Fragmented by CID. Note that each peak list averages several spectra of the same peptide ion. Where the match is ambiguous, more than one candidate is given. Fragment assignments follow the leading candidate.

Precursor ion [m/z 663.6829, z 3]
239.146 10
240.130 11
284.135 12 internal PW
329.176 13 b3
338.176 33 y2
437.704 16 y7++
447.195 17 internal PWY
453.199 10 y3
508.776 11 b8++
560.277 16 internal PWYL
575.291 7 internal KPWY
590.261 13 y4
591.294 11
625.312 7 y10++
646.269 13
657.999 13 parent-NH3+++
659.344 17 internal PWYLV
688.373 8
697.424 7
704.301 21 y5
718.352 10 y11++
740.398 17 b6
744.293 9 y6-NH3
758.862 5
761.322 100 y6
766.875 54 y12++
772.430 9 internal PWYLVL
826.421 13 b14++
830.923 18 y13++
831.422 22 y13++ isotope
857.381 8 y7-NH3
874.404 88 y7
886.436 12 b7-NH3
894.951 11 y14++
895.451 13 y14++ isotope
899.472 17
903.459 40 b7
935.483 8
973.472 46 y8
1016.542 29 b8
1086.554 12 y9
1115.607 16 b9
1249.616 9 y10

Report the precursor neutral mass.
Subtract 1.00728 from the m/z and multiply the result by 3: 1988.027 Da.

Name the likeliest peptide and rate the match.
SLQKPWYLVLGNHDYR [0.99]

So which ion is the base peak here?
Identity of m/z 761.322: y6 - the last 6 residues (GNHDYR), charge 1+.

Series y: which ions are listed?
y2, y3, y4, y5, y6, y7, y8, y9, y10, y11, y12, y13 and y14.

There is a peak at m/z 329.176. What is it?
The peak at m/z 329.176 is assigned to b3, which represents the first 3 residues (SLQ), charge 1+.